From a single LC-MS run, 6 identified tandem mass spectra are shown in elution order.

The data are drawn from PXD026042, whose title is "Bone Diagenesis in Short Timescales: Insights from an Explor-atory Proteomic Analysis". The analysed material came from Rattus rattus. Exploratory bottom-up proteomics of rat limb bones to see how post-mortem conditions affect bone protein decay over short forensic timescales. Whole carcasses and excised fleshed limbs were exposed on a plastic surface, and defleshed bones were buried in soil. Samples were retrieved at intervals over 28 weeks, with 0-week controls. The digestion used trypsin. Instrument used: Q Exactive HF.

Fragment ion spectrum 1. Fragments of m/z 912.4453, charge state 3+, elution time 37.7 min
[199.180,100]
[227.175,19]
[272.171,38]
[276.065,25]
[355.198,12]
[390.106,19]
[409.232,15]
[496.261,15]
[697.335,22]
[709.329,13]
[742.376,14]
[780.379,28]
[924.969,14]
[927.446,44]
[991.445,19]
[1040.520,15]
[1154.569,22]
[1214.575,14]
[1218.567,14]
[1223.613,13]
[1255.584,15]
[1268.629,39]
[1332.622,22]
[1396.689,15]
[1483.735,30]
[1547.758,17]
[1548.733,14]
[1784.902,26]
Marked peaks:
| m/z | ion |
|---|---|
| 272.171 | y2 +PR |
| 409.232 | y3 +H |
| 496.261 | y4 +S |
| 697.335 | y6 +SN |
| 991.445 | y8 +FM(ox) |
| 1218.567 | y10 +NI |
| 1332.622 | y11 +N |
| 1547.758 | y13 +SK |
| 924.969 | y16²⁺ +TTV |
| 227.175 | b2 +II |
| 780.379 | y7-CH4SO |
| 927.446 | y8-CH4SO |
| 1154.569 | y10-CH4SO |
| 1483.735 | y13-CH4SO |
| 1784.902 | y16-CH4SO |
| 199.180 | a2 |
| 276.065 | internal C(cam)D |
| 390.106 | internal C(cam)DN |
Call: IIC(cam)DNTGITTVSKNNIFM(ox)SNSHPR
Match confidence: 0.90
Alternatives: none close
Modified residues: carbamidomethylation on C3 and oxidation on M18; Chemical formula: C114H187N35O39S2; Error: -1.0 ppm; Observed mass: 2734.314 Da; Order taken from the database: C3-I8, T9-V11, S12-K13, N15-I16, F17-M18, S19-N20, P23-R24

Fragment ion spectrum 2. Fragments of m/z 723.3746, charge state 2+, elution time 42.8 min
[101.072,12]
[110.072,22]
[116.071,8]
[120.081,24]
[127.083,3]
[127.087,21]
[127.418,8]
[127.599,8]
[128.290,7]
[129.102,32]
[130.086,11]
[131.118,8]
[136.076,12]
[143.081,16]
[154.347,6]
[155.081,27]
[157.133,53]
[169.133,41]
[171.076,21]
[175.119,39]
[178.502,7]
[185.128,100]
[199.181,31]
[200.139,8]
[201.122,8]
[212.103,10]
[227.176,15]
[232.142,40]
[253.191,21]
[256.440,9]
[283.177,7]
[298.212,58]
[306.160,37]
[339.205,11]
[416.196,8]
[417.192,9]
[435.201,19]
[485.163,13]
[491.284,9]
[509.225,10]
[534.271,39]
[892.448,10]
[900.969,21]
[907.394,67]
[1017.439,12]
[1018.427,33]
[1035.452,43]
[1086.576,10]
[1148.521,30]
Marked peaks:
| m/z | ion |
|---|---|
| 175.119 | y1 +R |
| 306.160 | y2 +M |
| 435.201 | y3 +E |
| 534.271 | y4 +V |
| 907.394 | y8 |
| 1035.452 | y9 +Q |
| 185.128 | b2 +AL |
| 298.212 | b3 +L |
| 417.192 | y3-H2O |
| 1017.439 | y9-H2O |
| 1018.427 | y9-NH3 |
| 509.225 | y9-H2O²⁺ |
| 157.133 | a2 |
| 199.181 | internal LL-CO |
| 227.176 | internal LL |
| 101.072 | imm Q |
Call: ALLIQGSNDVEMR
Match confidence: 0.99
Alternatives: none close
Modified residues: none; Chemical formula: C60H104N18O21S; Error: +0.2 ppm; Observed mass: 1444.735 Da; Order taken from the database: A1-L2, G6-D9

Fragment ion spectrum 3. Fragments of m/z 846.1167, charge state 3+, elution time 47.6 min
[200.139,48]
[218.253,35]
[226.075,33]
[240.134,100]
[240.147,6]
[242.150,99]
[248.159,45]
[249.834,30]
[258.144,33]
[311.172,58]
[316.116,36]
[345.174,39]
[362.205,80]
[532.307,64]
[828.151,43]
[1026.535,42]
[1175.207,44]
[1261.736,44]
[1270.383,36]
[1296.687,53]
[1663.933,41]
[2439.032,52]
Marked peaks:
| m/z | ion |
|---|---|
| 248.159 | y2 +TK |
| 362.205 | y3 +N |
| 532.307 | y5 +AV |
| 1296.687 | y13 |
| 1026.535 | y20²⁺ |
| 258.144 | b3 +GSI |
| 345.174 | y3-NH3 |
| 240.134 | b3-H2O |
| 242.150 | internal IQ |
| 311.172 | internal PNV |
Call: GSIQVDGEELVIGRSPGPNVAVNTK
Match confidence: 0.90
Alternatives: none close
Modified residues: none; Chemical formula: C108H182N32O38; Error: -0.4 ppm; Observed mass: 2535.328 Da; Order taken from the database: G1-I3, Q4-V5, D6-I12, G13-V20, A21-V22, T24-K25

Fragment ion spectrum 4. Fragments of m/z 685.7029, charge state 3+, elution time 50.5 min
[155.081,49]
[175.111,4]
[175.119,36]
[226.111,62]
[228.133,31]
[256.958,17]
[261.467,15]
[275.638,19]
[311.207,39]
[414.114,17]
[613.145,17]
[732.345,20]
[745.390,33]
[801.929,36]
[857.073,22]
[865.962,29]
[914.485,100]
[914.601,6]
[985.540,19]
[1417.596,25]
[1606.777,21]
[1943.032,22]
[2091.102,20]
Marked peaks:
| m/z | ion |
|---|---|
| 175.119 | y1 +R |
| 745.390 | y13²⁺ |
| 801.929 | y14²⁺ +L |
| 865.962 | y16²⁺ +GA |
| 914.485 | y17²⁺ +P |
| 228.133 | b2 +VQ |
| 155.081 | internal PG |
Call: VQPGALC(cam)TVAGWGLVSQRR
Match confidence: 0.90
Alternatives: none close
Modified residues: carbamidomethylation on C7; Chemical formula: C89H147N29O25S; Error: +1.2 ppm; Observed mass: 2054.087 Da; Order taken from the database: V1-Q2, G4-A5, C7-R18

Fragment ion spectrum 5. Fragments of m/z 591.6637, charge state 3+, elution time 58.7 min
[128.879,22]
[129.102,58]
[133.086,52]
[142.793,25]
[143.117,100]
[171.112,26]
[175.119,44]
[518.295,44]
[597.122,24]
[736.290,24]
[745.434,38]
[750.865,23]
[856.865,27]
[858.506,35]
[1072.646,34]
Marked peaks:
| m/z | ion |
|---|---|
| 175.119 | y1 +R |
| 518.295 | y4 +LTE |
| 745.434 | y6 +NI |
| 858.506 | y7 +I |
| 1072.646 | y9 +TL |
| 171.112 | b2 +GI |
| 143.117 | a2 |
Call: GIGTDEKTLINILTER
Match confidence: 0.90
Alternatives: none close
Modified residues: none; Chemical formula: C76H133N21O27; Error: +0.7 ppm; Observed mass: 1771.969 Da; Order taken from the database: G1-I2, G3-K7, T8-L9, N11-I12, L13-E15

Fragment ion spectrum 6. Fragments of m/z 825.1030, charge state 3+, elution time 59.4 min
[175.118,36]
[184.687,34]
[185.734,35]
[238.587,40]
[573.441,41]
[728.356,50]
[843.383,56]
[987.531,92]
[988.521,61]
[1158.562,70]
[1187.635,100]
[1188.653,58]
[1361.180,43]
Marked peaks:
| m/z | ion |
|---|---|
| 175.118 | y1 +R |
| 1187.635 | y10 |
| 728.356 | b6 |
| 843.383 | b7 +D |
| 1158.562 | b10 +TTL |
Call: DRDLEVDTTLKSLSQQIENIR
Match confidence: 0.90
Alternatives: none close
Modified residues: none; Chemical formula: C103H177N31O39; Error: +2.1 ppm; Observed mass: 2472.287 Da; Order taken from the database: D1-V6, T8-L10, S12-I20